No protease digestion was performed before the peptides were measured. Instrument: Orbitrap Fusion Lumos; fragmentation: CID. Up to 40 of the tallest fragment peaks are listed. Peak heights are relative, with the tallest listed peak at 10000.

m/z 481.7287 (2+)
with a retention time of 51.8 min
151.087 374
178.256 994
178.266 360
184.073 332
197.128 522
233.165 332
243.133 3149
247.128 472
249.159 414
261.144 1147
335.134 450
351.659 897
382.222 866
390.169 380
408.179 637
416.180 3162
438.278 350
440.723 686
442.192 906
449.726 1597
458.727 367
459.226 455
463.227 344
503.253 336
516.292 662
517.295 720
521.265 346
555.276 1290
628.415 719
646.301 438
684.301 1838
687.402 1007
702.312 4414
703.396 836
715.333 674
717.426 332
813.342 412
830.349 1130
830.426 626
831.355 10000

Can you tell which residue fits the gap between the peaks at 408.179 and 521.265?
The spacing comes out at 113.086. That corresponds to leucine or isoleucine (L/I), residue mass 113.084.

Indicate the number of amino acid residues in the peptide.
The peptide is 9 residues long.

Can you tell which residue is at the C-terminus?
Leucine or isoleucine (L/I)

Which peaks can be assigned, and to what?
261.144	y2
408.179	y3
521.265	y4
442.192	b5
555.276	b6
702.312	b7
831.355	b8
243.133	y2-H2O
390.169	y3-H2O
503.253	y4-H2O
684.301	b7-H2O
813.342	b8-H2O
449.726	precursor-CH4SO^2+

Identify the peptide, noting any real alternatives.
TPAGDIM(ox)EL (confidence 98%)

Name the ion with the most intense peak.
m/z 831.355 is due to b8, that is, the first 8 residues (TPAGDIME), charge 1+.

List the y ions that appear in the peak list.
y2, y3 and y4.

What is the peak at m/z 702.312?
It is b7 at m/z 702.312: the first 7 residues (TPAGDIM), charge 1+.

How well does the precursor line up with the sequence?
Using the theoretical m/z of 481.7286, one obtains an error of +0.2 ppm.